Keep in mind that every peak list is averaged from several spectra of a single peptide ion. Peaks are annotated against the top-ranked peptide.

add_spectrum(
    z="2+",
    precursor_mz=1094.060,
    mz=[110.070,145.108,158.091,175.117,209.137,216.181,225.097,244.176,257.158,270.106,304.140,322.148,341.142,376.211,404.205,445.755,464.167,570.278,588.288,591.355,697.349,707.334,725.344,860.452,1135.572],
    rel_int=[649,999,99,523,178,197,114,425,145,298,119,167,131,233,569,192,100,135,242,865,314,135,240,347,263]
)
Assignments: 175.117: y1 | 591.355: y5 | 860.452: y8 | 1135.572: y10 | 244.176: b1 | 404.205: b2 | 588.288: b4 | 725.344: b5 | 158.091: y1-NH3 | 257.158: y2-NH3 | 570.278: b4-H2O | 707.334: b5-H2O | 216.181: a1 | 376.211: a2 | 697.349: a5 | 225.097: internal SH | 270.106: internal PGD | 304.140: internal PSH-H2O | 322.148: internal PSH | 341.142: internal PGDA | 110.070: Imm-H | 145.108: tag ion
Possible identities: {"(+144.10)-VC(+57.02)PSHVLDFQPGDAFVVR": "90%"}
Modified residues: an iTRAQ 4-plex tag on the N-terminus and carbamidomethylation on C2 | Theoretical neutral mass: 2186.1064 Da | Share of listed intensity explained: 94% | Bond coverage: 8 of 17 | Source protein: Beta carbonic anhydrase 1, chloroplastic (BCA1, P27140)

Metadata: This one is from Arabidopsis thaliana. The fragmentation method was HCD.